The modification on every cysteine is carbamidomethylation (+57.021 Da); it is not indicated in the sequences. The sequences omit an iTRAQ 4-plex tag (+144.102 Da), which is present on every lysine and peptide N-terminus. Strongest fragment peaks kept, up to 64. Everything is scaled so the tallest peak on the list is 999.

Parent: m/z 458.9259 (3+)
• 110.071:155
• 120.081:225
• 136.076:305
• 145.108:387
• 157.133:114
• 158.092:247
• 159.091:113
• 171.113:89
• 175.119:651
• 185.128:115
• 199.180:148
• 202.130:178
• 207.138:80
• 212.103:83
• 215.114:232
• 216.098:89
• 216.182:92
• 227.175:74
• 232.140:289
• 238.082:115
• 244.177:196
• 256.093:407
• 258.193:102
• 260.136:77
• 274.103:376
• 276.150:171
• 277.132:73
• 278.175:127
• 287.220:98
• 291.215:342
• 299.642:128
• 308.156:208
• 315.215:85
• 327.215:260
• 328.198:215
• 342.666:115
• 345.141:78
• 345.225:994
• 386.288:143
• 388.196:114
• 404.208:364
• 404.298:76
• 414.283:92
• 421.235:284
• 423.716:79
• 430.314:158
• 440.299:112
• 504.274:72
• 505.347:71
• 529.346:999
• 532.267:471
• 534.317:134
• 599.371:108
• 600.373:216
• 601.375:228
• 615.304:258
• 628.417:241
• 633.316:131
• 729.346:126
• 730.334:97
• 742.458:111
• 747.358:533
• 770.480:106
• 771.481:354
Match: MQQTNVALLGR - near certain, 99%
Modified residues: only the fixed ones
Calculated monoisotopic mass: 1373.7571 Da
Precursor error: -0.9 ppm
Share of listed intensity explained: 56%
Backbone bonds with an ion: 9 of 10
Neutral mass: 1373.756 Da
Order not fixed by the main ion series: A7-L8
Assigned peaks: 145.108 is tag ion, 157.133 is internal-AL-CO, 158.092 is y1-NH3, 171.113 is internal-VA, 175.119 is y1, 185.128 is internal-AL, 199.180 is internal-LL-CO, 215.114 is y2-NH3, 216.098 is internal-TN, 227.175 is internal-LL, 232.140 is y2, 276.150 is b1, 327.215 is y3-H2O, 328.198 is y3-NH3, 345.225 is y3, 404.208 is b2, 440.299 is y4-H2O, 504.274 is a3, 529.346 is y5, 532.267 is b3, 615.304 is b4-H2O, 628.417 is y6, 633.316 is b4, 729.346 is b5-H2O, 730.334 is b5-NH3, 742.458 is y7, 747.358 is b5

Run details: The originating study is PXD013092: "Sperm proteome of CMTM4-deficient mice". The sample comes from Mus musculus. Sample details: material: sperm; itraq mix: Cmtm4 knockout and wild type. The digestion used trypsin. Spectra from Q Exactive.